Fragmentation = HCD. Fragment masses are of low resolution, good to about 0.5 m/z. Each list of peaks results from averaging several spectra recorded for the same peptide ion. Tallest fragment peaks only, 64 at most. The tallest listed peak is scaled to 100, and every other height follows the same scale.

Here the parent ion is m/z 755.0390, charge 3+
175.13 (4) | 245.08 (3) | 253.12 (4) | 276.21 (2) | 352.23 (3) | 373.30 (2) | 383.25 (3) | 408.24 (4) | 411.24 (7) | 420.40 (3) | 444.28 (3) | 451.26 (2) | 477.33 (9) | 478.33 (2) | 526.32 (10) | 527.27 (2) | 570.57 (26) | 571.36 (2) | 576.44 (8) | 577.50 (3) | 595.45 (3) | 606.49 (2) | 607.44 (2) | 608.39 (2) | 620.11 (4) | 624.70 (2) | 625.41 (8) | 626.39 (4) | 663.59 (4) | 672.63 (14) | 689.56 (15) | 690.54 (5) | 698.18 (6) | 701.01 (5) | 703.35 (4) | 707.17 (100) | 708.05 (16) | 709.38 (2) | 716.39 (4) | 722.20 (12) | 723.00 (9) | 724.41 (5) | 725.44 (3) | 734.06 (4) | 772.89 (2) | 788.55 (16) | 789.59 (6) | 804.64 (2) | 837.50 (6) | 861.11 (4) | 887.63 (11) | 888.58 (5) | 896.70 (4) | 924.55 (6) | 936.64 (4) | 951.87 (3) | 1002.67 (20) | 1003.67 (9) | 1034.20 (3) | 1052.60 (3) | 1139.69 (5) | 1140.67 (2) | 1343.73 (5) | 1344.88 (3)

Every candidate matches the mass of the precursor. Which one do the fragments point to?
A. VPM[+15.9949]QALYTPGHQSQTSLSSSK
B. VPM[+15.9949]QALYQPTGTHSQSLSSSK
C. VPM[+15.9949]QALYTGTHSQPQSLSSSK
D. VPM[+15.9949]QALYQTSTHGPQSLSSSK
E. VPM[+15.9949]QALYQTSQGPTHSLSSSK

Answer: A (VPM[+15.9949]QALYTPGHQSQTSLSSSK).

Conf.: firm, 99%
Fragment matches:
ion	m/z
y4	408.24
y6	608.39
y7	709.38
y8	837.50
y9	924.55
y10	1052.60
y11++	595.45
y13	1343.73
y13++	672.63
y15++	804.64
y16++	861.11
y17++	896.70
y19++	1034.20
y20+++	722.20
b11++	606.49
y17-H2O++	887.63
b5-NH3	526.32
b5-NH3 isotope	527.27
y13 isotope	1344.88